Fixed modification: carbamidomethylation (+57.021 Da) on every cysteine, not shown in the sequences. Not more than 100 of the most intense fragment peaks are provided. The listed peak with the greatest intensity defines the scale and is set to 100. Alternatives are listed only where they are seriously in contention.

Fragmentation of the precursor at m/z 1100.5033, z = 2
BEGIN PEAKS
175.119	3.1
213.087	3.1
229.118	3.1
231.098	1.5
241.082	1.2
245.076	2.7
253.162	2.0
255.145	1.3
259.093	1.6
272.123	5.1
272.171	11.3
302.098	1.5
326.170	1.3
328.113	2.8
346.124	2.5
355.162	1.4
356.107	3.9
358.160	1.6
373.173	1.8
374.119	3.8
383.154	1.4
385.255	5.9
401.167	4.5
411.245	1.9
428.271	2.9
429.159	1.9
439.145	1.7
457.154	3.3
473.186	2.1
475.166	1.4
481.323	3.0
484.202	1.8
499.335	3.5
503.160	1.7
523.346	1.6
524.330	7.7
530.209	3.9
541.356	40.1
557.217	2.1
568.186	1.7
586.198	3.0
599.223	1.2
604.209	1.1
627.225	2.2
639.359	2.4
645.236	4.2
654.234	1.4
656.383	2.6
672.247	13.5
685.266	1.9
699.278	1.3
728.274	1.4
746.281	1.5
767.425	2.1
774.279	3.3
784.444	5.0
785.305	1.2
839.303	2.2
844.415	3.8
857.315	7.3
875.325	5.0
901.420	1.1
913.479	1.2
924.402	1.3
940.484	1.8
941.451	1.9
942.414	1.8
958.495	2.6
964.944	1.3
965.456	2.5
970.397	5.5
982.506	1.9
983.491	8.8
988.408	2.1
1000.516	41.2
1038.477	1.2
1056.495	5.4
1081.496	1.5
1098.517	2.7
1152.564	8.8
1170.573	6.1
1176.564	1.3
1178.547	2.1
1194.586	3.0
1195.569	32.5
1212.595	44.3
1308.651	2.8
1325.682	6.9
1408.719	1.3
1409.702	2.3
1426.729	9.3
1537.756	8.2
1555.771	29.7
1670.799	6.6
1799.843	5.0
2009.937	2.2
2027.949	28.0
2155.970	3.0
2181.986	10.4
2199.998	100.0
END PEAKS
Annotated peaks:
- 175.119: y1 +R
- 272.171: y2 +P
- 428.271: y3 +R
- 541.356: y4 +I
- 656.383: y5 +D
- 784.444: y6 +Q
- 913.479: y7 +E
- 1000.516: y8 +S
- 1212.595: y10 +PD
- 1325.682: y11 +I
- 1426.729: y12 +T
- 1555.771: y13 +E
- 1670.799: y14 +D
- 1799.843: y15 +E
- 964.944: y16++ +E
- 2027.949: y17 +V
- 272.123: b3 +GDV
- 401.167: b4 +E
- 530.209: b5 +E
- 645.236: b6 +D
- 774.279: b7 +E
- 875.325: b8 +T
- 988.408: b9 +I
- 255.145: y2-NH3
- 411.245: y3-NH3
- 523.346: y4-H2O
- 524.330: y4-NH3
- 639.359: y5-NH3
- 982.506: y8-H2O
- 983.491: y8-NH3
- 1098.517: y9-NH3
- 1194.586: y10-H2O
- 1195.569: y10-NH3
- 1308.651: y11-NH3
- 1408.719: y12-H2O
- 1409.702: y12-NH3
- 1537.756: y13-H2O
- 2009.937: y17-H2O
- 383.154: b4-H2O
- 627.225: b6-H2O
- 857.315: b8-H2O
- 970.397: b9-H2O
- 373.173: a4
- 746.281: a7
- 2199.998: p
- 213.087: int PD
- 229.118: int VE
- 231.098: int ET
- 241.082: int EE-H2O
- 245.076: int ED
- 259.093: int EE
- 326.170: int IPD
- 328.113: int DET-H2O
- 346.124: int DET
- 356.107: int EED-H2O
- 358.160: int VEE
- 374.119: int EED
- 429.159: int PDSE
- 473.186: int DVEE
- 475.166: int EDET
- 503.160: int EEDE
- 557.217: int PDSEQ
- 672.247: int PDSEQD
Sequence: GDVEEDETIPDSEQDIRPR
Estimated probability: 99%
Modified residues: none
Chemical formula: C89H142N26O39
Calculated monoisotopic mass: 2198.9927 Da
Mass error: -0.3 ppm
Intensity explained: 84%
Bonds covered: 16 of 18
Neutral mass: 2198.992 Da

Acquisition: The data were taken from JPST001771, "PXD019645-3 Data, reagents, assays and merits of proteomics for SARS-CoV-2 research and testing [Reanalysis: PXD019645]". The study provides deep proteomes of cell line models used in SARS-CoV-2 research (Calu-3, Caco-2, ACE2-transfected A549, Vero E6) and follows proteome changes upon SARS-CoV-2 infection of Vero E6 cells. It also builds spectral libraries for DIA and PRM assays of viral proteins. For digestion, trypsin was used. Instrument = Orbitrap Fusion Lumos.